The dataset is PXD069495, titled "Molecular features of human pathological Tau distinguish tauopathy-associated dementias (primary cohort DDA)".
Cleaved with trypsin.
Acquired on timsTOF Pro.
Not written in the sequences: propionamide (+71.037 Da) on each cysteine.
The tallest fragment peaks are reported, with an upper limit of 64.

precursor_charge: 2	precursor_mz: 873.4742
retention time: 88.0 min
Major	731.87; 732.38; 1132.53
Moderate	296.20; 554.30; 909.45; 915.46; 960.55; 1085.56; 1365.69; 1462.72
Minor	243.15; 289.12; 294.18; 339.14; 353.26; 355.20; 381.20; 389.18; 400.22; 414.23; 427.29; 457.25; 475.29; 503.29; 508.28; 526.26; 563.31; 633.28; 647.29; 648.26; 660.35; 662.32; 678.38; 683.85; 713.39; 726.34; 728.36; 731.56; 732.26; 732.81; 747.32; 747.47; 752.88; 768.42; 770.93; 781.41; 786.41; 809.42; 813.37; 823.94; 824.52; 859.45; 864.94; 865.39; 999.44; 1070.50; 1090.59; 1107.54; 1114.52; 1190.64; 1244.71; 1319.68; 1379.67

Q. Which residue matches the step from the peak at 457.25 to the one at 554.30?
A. With a residue mass of 97.05, proline (P) matches the gap of 97.05.

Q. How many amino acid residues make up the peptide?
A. It contains 16 residues.

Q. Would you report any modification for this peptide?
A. No, none.

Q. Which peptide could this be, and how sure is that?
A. ALVPPVVACVGDPFYK
Confidence: 0.99
Other possibilities: n/a

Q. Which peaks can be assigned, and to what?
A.
294.18: VPP internal
296.20: PVV internal
457.25: y3
554.30: y4
726.34: y6
731.87: y13++
732.38: y13++ iso1
747.47: b8
781.41: y14++
864.94: precursor-NH3++
1070.50: y9
1365.69: y12
1462.72: y13

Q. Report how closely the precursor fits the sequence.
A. Calculated m/z: 873.4684; error: +6.7 ppm.